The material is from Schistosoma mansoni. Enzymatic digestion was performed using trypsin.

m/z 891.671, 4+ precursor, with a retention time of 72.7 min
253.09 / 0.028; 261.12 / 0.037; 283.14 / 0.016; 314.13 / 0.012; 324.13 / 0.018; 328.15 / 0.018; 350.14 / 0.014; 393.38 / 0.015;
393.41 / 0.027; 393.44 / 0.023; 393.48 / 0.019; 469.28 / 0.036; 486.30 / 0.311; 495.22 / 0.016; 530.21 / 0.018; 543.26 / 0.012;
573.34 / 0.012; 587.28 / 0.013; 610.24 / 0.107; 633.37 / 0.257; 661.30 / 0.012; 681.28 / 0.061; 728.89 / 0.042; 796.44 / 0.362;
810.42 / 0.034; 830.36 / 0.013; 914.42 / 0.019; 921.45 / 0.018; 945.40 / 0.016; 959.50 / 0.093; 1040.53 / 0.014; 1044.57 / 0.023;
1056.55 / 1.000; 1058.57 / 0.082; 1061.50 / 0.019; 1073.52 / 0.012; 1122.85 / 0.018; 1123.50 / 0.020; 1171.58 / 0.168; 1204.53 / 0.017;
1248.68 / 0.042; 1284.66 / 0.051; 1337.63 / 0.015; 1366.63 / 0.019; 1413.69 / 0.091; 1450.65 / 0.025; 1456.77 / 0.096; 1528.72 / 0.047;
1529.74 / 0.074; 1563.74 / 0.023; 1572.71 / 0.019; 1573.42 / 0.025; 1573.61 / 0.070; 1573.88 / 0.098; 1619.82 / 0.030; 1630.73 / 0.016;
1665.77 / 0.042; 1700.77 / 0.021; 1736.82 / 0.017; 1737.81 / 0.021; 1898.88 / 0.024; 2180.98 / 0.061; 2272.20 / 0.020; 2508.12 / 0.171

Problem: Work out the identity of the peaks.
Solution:
- 486.30: y4
- 633.37: y5 +F
- 796.44: y6 +Y
- 959.50: y7 +Y
- 1056.55: y8 +P
- 1171.58: y9 +D
- 1284.66: y10 +L
- 1413.69: y11 +E
- 1528.72: y12 +D
- 1665.77: y13 +H
- 1736.82: y14 +A
- 328.15: b3 +TPE
- 530.21: b5 +SD
- 914.42: b8 +IDR
- 1061.50: b9 +F
- 661.30: b11++ +PY
- 1450.65: b12 +E
- 1563.74: b13 +L
- 1898.88: b16 +TYA
- 2508.12: b21
- 469.28: y4-NH3
- 261.12: int PY
- 314.13: int PES
- 324.13: int AHD
- 495.22: int HDEL
- 1529.74: y12 M+1

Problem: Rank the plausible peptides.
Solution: TPESDIDRFPYELTYAHDELDPYYFPTLR, probability 99%